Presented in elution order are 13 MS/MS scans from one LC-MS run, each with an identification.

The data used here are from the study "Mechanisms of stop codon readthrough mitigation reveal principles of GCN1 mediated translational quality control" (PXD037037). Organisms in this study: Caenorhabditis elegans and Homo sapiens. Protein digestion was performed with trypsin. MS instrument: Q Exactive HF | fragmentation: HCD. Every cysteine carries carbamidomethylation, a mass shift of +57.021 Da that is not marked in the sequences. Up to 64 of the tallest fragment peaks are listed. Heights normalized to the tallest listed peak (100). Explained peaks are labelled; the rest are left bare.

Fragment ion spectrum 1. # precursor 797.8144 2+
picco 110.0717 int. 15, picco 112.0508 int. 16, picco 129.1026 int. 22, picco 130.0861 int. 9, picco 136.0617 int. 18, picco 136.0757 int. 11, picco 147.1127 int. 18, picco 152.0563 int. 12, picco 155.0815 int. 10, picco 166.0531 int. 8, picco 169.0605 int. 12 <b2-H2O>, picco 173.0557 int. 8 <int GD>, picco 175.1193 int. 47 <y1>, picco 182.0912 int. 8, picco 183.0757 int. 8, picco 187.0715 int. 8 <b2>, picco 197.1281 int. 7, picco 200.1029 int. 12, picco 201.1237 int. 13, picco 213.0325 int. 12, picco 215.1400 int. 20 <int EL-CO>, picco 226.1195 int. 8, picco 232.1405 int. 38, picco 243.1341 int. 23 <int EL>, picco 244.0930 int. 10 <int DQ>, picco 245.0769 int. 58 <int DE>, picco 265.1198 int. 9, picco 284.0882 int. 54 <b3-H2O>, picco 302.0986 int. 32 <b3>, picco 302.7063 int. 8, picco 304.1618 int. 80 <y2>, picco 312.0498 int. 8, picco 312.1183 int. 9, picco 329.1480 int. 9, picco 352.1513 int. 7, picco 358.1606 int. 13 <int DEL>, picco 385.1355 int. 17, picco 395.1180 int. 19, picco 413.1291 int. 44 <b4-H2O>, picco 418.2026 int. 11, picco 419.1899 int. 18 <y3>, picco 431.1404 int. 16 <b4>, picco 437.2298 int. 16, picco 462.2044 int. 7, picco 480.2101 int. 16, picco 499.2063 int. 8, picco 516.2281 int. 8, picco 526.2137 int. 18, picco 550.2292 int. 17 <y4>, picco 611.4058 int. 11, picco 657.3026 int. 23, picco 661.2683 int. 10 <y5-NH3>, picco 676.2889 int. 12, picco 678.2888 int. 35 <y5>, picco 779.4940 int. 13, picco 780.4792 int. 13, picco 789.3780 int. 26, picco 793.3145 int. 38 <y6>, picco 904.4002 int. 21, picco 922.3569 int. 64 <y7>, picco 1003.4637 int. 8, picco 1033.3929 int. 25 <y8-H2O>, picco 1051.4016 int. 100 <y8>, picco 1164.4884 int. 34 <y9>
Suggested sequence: EGDELEEDQMDER, probability 99%
PTMs: none
Formula: C61H95N17O31S
Error: +2.6 ppm
Share of listed intensity explained: 58%
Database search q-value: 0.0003
Protein's organism: Caenorhabditis elegans

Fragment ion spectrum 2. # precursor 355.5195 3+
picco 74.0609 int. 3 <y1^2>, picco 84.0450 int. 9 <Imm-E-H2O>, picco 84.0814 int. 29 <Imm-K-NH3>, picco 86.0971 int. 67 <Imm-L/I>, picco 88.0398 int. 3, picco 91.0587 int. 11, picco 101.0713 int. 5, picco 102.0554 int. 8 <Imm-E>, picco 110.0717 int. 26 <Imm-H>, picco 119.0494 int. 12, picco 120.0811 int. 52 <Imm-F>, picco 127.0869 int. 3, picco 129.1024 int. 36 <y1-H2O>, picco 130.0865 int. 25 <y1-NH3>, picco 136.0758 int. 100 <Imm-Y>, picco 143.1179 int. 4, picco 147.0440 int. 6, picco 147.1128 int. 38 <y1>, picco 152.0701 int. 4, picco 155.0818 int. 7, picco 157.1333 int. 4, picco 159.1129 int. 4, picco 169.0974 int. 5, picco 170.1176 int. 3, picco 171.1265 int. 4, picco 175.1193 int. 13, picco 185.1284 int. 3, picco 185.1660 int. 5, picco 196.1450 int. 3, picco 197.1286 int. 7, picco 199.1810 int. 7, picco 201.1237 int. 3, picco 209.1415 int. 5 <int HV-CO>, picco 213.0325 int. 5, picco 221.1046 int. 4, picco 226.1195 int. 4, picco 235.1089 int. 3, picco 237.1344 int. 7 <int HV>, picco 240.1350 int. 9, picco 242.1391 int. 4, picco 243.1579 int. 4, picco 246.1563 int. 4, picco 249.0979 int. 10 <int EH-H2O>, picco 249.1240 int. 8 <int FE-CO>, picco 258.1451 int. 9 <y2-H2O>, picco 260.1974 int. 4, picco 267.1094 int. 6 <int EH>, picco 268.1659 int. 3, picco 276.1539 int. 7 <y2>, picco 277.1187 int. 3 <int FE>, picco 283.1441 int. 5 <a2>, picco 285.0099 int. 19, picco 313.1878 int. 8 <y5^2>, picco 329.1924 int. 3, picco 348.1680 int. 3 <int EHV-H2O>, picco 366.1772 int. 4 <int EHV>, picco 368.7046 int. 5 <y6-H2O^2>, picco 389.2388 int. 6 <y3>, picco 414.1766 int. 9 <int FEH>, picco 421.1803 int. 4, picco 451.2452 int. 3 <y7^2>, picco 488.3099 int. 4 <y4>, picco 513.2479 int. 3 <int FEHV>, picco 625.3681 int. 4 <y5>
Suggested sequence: YFEHVIEK, probability 99%
PTMs: none
Formula: C51H73N11O14
Error: +2.6 ppm
Share of listed intensity explained: 73%
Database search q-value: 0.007
Protein's organism: Caenorhabditis elegans

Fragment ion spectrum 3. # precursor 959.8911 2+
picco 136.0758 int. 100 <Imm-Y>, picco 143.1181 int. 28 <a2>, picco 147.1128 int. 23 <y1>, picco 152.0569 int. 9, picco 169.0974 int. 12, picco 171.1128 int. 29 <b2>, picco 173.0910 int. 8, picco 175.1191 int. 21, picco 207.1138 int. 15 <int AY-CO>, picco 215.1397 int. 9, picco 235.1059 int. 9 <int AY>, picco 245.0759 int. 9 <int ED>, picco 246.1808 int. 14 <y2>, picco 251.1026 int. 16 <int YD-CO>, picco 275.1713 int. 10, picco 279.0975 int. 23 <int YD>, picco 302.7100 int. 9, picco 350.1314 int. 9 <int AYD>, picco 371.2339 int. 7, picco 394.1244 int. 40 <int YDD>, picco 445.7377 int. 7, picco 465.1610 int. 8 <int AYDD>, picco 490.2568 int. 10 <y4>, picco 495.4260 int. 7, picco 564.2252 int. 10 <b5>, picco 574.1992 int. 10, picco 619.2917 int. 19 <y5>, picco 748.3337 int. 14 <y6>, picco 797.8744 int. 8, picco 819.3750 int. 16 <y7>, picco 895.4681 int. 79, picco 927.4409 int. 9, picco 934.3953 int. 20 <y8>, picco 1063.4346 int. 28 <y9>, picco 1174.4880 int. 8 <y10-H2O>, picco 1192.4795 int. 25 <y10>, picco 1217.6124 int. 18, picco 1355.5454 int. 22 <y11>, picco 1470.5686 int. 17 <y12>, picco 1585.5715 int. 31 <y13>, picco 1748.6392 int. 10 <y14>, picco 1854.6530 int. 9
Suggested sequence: VAYDDYEEDAEEDEVK, probability 99%
PTMs: none
Formula: C81H115N17O37
Error: +1.9 ppm
Share of listed intensity explained: 71%
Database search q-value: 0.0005
Protein's organism: Caenorhabditis elegans

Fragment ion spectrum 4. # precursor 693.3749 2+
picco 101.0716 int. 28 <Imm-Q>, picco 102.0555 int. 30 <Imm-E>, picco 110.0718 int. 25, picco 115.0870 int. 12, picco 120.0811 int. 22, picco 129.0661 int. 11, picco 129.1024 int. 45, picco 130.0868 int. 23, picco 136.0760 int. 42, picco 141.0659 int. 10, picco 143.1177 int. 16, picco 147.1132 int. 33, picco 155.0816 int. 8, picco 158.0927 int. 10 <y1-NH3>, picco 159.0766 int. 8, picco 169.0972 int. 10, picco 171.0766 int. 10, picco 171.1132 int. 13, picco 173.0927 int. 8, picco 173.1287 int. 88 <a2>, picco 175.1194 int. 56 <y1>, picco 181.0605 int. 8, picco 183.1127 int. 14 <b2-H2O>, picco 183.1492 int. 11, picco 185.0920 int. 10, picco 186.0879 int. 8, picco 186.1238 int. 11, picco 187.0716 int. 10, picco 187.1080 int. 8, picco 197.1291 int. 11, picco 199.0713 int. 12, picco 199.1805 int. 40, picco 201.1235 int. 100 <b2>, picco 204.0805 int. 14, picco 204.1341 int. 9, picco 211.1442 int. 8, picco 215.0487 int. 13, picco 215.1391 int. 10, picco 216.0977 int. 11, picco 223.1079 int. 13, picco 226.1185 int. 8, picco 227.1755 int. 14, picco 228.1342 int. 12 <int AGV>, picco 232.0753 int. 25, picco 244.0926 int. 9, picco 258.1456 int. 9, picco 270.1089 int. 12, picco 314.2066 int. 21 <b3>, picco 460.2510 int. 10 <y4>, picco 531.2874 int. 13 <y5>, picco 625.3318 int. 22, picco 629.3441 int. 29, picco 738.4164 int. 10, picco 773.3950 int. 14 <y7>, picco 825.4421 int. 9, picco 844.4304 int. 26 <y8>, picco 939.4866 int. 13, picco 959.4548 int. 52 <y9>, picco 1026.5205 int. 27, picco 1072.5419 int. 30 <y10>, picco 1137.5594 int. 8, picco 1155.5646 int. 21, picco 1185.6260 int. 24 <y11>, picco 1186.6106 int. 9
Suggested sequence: TVLLDANQAGVER, probability 99%
PTMs: none
Formula: C58H100N18O21
Error: +3.0 ppm
Share of listed intensity explained: 42%
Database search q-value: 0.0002
Protein's organism: Caenorhabditis elegans
Apparently also in the isolation window: ACESNSISSYIR [z=2] - 232.0753 [b2]; 625.3318 [y5]; 738.4164 [y6]; 825.4421 [y7]; 939.4866 [y8]; 1026.5205 [y9]; 1155.5646 [y10]

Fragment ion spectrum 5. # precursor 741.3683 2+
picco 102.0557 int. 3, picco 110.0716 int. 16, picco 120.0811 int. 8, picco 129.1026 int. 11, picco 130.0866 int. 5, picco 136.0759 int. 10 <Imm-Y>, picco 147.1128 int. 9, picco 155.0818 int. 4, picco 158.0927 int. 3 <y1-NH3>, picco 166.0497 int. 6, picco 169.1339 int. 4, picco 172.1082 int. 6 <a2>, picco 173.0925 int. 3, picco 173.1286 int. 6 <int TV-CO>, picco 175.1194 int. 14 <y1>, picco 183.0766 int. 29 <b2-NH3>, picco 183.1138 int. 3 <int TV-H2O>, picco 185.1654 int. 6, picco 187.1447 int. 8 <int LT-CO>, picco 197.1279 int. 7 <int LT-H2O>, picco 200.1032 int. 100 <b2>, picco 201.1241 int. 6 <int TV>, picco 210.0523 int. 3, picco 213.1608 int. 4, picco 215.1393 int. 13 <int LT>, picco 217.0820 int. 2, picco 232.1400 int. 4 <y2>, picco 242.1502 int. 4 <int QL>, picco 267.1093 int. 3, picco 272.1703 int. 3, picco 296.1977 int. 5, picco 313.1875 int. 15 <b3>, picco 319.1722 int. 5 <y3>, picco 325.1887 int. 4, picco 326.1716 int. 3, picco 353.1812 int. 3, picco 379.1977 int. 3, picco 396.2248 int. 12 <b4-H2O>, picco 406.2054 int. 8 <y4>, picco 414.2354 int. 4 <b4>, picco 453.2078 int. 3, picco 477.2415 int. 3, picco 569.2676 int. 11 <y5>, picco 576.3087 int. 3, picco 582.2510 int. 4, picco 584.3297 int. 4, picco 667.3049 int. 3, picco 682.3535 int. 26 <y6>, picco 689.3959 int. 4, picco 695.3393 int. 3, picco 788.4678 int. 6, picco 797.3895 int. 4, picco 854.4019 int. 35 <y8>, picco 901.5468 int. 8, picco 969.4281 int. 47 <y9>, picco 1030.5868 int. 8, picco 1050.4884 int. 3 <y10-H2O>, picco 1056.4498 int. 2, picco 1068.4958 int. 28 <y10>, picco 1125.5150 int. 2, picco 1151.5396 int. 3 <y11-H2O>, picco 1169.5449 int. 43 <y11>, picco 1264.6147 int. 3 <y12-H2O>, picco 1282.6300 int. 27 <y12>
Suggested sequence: AQLTVDGDIYSSGR, probability 99%
PTMs: none
Formula: C62H100N18O24
Error: +4.2 ppm
Share of listed intensity explained: 74%
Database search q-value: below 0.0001
Protein's organism: Caenorhabditis elegans
Apparently also in the isolation window: TDVHEIVLVGGSTR [z=2] - 217.0820 [b2]; 453.2078 [b4]; 477.2415 [y5]; 576.3087 [y6]; 582.2510 [b5]; 689.3959 [y7]; 695.3393 [b6]; 788.4678 [y8]; 901.5468 [y9]; 1030.5868 [y10]

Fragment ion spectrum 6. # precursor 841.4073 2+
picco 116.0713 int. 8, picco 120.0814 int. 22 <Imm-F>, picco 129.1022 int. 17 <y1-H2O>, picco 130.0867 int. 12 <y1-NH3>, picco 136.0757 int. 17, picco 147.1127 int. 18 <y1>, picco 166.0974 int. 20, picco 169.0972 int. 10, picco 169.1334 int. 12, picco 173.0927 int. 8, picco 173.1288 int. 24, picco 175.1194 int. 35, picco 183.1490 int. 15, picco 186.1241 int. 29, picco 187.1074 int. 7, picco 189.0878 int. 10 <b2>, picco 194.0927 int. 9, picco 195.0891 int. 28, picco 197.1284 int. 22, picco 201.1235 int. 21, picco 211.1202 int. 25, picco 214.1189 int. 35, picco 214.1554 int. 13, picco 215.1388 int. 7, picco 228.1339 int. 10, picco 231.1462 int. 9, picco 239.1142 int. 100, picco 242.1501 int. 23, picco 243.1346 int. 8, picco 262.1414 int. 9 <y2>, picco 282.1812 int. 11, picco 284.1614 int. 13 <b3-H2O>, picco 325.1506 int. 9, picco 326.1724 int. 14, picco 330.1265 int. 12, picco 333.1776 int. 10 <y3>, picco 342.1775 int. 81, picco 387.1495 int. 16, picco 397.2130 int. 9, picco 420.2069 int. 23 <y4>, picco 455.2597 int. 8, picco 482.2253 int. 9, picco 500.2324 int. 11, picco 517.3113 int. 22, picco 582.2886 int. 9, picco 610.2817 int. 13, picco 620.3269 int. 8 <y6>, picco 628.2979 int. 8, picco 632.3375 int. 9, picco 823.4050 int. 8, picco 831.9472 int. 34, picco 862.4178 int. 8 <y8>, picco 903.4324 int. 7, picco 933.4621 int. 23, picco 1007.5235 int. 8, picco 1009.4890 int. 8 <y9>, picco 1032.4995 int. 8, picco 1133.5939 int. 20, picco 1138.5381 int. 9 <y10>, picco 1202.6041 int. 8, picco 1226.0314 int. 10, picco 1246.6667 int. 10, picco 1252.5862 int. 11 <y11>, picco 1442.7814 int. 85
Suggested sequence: TSLQNEFNQTVSADK, probability 90%
PTMs: none
Formula: C70H112N20O28
Error: +2.7 ppm
Share of listed intensity explained: 16%
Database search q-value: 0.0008
Protein's organism: Caenorhabditis elegans

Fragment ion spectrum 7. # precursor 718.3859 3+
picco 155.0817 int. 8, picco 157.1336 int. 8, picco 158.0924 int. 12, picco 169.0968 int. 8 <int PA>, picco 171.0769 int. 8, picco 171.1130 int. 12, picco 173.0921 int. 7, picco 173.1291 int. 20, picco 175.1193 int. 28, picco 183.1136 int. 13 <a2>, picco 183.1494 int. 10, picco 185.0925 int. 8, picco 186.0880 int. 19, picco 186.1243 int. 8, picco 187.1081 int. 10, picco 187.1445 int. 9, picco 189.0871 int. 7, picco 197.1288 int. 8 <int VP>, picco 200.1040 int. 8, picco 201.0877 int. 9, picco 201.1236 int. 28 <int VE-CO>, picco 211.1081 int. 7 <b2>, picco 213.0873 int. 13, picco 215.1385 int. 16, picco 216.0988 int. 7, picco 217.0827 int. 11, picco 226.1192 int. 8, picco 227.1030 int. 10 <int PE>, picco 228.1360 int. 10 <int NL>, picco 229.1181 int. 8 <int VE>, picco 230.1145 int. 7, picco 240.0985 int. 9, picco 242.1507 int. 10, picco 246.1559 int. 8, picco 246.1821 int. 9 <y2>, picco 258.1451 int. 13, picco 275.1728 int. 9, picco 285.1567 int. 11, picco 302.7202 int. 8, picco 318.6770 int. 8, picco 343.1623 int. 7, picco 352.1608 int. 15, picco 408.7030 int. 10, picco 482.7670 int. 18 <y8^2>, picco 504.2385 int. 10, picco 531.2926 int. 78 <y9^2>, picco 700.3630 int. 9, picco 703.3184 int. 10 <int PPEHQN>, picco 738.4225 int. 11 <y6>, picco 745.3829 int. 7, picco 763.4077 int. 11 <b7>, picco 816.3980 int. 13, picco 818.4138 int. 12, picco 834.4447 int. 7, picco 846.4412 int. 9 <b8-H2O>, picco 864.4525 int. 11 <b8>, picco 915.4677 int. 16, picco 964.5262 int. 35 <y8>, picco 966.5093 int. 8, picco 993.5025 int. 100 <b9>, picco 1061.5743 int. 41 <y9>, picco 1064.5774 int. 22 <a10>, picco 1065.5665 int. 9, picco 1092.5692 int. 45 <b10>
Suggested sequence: (-17.03)-QVPARVETEVPPEHQNLVK, probability 90%
PTMs: cyclisation to pyroglutamate on the N-terminus
Formula: C95H153N27O30
Error: +3.8 ppm
Share of listed intensity explained: 52%
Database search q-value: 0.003
Protein's organism: Caenorhabditis elegans

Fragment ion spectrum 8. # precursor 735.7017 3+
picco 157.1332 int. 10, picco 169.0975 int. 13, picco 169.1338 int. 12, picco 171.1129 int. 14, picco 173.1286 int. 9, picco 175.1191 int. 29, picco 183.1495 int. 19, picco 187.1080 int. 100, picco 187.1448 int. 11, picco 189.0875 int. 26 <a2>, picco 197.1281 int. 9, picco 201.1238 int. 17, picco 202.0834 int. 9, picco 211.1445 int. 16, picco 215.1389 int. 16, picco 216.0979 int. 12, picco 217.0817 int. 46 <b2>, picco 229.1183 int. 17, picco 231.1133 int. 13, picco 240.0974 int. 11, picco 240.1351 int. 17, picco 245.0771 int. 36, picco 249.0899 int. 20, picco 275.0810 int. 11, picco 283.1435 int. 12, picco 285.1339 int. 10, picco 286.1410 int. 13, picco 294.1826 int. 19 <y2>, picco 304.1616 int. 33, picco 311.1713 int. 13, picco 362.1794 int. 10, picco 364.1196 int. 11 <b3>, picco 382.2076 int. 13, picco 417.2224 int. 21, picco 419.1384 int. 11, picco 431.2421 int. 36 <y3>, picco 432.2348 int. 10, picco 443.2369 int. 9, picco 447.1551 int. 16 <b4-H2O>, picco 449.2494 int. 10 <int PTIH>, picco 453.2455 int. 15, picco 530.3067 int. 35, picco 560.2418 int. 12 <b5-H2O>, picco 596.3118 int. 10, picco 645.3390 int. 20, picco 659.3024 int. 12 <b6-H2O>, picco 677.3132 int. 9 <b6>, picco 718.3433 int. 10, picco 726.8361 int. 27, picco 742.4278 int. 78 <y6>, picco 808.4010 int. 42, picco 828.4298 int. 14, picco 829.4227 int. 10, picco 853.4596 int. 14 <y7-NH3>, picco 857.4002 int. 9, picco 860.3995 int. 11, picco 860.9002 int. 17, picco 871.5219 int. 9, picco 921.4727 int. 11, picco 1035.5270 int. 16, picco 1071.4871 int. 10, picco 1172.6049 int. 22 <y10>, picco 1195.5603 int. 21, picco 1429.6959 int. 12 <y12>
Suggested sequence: SEM(+15.99)TLVVEQSNTQPTIHFK, probability 90%
PTMs: oxidation on M3
Formula: C95H153N25O33S
Error: +2.2 ppm
Share of listed intensity explained: 27%
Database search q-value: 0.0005
Protein's organism: Caenorhabditis elegans

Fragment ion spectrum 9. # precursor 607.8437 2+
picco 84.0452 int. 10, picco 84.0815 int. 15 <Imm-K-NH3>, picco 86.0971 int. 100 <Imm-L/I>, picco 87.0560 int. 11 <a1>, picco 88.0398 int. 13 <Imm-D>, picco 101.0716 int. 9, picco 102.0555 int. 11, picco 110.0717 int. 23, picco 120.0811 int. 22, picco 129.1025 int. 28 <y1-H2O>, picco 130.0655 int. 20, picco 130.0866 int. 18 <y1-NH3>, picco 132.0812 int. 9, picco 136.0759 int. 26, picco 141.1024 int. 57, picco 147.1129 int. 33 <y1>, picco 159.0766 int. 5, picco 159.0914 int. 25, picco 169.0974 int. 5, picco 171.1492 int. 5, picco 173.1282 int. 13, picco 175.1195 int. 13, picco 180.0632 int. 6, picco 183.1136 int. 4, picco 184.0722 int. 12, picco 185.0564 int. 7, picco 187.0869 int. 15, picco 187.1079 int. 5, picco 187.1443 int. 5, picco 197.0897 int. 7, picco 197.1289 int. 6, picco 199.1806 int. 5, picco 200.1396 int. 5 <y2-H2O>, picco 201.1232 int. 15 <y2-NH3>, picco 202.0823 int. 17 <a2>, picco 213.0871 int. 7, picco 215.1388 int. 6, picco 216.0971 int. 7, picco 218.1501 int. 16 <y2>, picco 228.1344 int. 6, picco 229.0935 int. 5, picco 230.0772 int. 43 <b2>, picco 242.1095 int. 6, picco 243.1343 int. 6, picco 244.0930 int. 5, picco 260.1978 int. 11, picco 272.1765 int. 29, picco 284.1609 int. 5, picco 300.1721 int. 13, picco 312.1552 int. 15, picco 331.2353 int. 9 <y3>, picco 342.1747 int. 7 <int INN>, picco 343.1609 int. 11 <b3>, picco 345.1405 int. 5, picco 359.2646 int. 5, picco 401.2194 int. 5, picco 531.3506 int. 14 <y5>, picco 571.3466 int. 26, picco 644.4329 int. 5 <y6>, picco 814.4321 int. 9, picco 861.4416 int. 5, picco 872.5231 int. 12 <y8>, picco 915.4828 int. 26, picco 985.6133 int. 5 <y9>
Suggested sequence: NDINNISLLAK, probability 99%
PTMs: none
Formula: C52H91N15O18
Error: +5.1 ppm
Share of listed intensity explained: 41%
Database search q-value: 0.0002
Protein's organism: Caenorhabditis elegans
Apparently also in the isolation window: LWTNEPDVLK [z=2] - 260.1978 [y2]; 300.1721 [b2]; 359.2646 [y3]; 401.2194 [b3]; 571.3466 [y5]; 814.4321 [y7]; 915.4828 [y8]

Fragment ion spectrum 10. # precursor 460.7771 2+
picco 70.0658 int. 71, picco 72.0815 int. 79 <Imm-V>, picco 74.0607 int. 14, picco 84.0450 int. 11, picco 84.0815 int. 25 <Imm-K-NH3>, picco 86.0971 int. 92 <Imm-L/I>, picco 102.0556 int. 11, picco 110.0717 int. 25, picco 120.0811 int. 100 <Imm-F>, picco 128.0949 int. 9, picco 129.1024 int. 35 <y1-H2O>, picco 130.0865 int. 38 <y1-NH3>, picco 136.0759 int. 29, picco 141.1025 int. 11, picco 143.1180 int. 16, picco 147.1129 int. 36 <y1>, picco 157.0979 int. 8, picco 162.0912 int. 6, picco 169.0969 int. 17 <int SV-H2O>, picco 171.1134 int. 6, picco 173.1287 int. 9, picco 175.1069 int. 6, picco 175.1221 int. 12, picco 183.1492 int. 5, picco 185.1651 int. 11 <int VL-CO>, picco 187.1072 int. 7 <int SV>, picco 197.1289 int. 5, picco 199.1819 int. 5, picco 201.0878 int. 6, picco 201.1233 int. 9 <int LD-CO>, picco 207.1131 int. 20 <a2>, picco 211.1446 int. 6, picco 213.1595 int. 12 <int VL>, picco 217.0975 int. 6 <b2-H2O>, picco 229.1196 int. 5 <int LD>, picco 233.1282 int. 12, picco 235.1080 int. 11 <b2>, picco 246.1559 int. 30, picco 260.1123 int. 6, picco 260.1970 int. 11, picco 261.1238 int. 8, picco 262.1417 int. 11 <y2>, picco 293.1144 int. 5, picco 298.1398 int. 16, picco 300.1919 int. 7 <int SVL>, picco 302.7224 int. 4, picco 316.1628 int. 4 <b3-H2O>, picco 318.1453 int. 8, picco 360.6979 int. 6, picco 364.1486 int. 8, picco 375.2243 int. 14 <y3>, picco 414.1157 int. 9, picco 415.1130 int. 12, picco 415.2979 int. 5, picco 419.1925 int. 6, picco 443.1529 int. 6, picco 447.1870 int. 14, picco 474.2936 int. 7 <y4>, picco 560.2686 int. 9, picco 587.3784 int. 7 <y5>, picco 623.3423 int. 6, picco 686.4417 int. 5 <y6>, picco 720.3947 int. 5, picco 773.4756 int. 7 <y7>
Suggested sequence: FSVLVLDK, probability 99%
PTMs: none
Formula: C44H73N9O12
Error: +1.9 ppm
Share of listed intensity explained: 55%
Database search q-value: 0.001
Protein's organism: Caenorhabditis elegans

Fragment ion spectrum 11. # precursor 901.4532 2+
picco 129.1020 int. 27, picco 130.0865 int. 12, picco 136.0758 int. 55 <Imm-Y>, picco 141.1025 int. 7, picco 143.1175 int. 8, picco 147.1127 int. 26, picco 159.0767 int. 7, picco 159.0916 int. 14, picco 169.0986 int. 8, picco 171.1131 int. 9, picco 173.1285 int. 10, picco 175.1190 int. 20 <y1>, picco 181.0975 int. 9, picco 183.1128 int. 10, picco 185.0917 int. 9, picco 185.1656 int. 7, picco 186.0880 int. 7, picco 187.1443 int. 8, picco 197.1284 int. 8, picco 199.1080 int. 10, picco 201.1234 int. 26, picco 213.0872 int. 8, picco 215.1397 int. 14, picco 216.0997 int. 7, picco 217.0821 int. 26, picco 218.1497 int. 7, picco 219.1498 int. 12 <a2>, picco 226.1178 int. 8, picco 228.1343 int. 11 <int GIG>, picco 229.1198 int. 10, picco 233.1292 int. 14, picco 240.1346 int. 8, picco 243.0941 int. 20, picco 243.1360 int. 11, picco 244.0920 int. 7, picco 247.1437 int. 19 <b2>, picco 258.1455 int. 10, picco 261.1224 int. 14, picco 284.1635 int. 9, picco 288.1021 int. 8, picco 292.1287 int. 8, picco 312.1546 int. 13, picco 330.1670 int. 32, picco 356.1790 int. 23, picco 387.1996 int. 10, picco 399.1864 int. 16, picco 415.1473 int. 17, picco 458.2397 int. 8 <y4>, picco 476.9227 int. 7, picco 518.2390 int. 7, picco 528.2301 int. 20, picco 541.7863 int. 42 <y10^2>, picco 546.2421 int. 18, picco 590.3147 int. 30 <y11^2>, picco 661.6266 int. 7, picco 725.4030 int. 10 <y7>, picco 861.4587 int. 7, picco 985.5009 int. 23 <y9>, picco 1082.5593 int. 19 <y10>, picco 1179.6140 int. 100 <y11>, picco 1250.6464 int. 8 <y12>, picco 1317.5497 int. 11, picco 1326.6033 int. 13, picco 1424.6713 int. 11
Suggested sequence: VFMSSAPPPYPGIGPER, probability 99%
PTMs: none
Formula: C83H124N20O23S
Error: +2.7 ppm
Share of listed intensity explained: 36%
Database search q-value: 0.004
Protein's organism: Caenorhabditis elegans

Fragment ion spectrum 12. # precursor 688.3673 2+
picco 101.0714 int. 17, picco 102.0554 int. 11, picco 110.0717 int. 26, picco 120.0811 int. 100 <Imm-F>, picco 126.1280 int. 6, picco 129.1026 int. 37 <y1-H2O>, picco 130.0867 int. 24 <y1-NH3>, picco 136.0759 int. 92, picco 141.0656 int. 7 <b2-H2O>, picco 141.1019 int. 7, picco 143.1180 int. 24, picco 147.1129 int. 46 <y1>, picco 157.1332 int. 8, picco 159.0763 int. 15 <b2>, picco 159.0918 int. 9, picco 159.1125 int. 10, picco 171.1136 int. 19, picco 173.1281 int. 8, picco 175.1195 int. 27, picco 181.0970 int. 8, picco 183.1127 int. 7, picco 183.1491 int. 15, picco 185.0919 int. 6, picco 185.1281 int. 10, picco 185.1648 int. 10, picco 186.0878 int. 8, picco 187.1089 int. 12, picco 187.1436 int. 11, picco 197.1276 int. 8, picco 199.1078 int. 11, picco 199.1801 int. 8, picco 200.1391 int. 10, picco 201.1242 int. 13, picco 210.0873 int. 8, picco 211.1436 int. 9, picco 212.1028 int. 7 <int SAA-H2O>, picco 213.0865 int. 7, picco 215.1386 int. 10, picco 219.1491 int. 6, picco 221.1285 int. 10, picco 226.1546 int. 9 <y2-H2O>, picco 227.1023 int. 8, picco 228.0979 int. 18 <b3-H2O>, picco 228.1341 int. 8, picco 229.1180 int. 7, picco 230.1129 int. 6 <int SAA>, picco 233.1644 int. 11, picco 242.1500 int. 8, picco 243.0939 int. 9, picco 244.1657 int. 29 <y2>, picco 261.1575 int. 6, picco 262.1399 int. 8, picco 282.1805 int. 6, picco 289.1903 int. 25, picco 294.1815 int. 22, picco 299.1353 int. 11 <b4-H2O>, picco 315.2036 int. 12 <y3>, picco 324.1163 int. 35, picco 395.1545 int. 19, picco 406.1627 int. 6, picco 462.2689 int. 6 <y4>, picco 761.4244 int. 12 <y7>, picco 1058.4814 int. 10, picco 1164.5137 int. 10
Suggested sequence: ASSAANIDALFAPK, probability 90%
PTMs: none
Formula: C61H98N16O20
Error: +4.2 ppm
Share of listed intensity explained: 34%
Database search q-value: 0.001
Protein's organism: Caenorhabditis elegans

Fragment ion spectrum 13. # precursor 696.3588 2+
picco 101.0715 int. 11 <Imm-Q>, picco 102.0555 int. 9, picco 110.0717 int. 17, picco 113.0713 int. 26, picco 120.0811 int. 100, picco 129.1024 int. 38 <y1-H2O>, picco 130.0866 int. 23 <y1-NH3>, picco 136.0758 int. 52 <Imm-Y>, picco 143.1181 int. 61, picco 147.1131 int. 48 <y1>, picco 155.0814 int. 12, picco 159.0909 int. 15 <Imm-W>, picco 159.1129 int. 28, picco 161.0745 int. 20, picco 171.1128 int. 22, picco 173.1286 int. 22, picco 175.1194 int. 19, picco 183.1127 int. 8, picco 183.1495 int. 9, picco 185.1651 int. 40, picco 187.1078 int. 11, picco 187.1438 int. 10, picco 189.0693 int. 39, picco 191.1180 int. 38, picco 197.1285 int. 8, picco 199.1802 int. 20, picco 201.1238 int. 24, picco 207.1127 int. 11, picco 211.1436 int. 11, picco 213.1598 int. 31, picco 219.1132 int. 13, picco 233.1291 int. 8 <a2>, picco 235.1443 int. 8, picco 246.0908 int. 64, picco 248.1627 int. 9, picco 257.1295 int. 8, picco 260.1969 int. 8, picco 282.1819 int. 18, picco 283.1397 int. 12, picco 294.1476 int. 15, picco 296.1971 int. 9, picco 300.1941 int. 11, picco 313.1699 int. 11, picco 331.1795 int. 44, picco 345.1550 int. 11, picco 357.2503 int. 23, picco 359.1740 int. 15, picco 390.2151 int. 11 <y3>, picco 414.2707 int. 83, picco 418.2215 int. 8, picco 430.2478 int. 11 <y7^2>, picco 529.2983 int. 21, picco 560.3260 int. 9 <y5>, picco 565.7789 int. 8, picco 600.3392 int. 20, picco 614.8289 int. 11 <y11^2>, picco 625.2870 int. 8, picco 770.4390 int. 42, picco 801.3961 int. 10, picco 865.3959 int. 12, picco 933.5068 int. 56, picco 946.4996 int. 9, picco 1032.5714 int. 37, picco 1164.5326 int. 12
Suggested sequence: YPGQSWIAVGWK, probability 90%
PTMs: none
Formula: C68H94N16O16
Error: -0.2 ppm
Share of listed intensity explained: 17%
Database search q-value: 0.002
Protein's organism: Caenorhabditis elegans
Apparently also in the isolation window: GMGIVYGLADGPLK [z=2] - 189.0693 [b2]; 246.0908 [b3]; 260.1969 [y2]; 357.2503 [y3]; 359.1740 [b4]; 414.2707 [y4]; 529.2983 [y5]; 600.3392 [y6]; 770.4390 [y8]; 933.5068 [y9]; 1032.5714 [y10]